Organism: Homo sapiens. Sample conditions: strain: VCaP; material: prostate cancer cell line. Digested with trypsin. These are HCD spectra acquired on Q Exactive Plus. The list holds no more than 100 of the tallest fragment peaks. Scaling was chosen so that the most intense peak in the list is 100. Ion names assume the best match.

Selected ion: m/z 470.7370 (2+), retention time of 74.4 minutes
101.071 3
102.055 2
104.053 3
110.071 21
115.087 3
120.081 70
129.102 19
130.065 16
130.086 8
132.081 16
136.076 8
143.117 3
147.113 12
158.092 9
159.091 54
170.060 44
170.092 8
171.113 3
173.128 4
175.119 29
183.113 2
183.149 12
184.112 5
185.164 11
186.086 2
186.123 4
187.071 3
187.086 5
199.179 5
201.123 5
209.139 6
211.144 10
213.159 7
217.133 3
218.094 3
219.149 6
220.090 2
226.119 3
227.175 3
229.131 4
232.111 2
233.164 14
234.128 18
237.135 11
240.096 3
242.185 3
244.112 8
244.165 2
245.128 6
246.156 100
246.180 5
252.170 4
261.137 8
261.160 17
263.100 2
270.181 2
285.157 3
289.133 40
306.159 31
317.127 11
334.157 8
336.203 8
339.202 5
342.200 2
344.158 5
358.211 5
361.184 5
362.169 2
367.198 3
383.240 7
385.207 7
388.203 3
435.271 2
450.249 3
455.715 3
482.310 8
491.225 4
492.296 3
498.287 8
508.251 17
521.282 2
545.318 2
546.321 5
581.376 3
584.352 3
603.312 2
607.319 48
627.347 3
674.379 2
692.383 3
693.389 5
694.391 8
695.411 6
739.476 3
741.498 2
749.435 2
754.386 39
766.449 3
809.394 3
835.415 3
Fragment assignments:
imm F: 120.081
y1-NH3: 158.092
imm W: 159.091
y1: 175.119
internal-DA: 187.071
y2-NH3: 229.131
y2: 246.156
a2: 306.159
b2: 334.157
y3-NH3: 344.158
y3: 361.184
internal-VFD: 362.169
y4-NH3: 491.225
y4: 508.251
y5: 607.319
y6: 754.386
Call: WFVFDAR (prob. 0.99)
Mods: none
Formula: C47H61N11O10
Calculated monoisotopic mass: 939.4603 Da
Precursor error: -0.9 ppm
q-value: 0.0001
Source protein: TBC1 domain family member 2B (TBC1D2B, Q9UPU7)
Location: 57-63
Residues the ladder does not order: none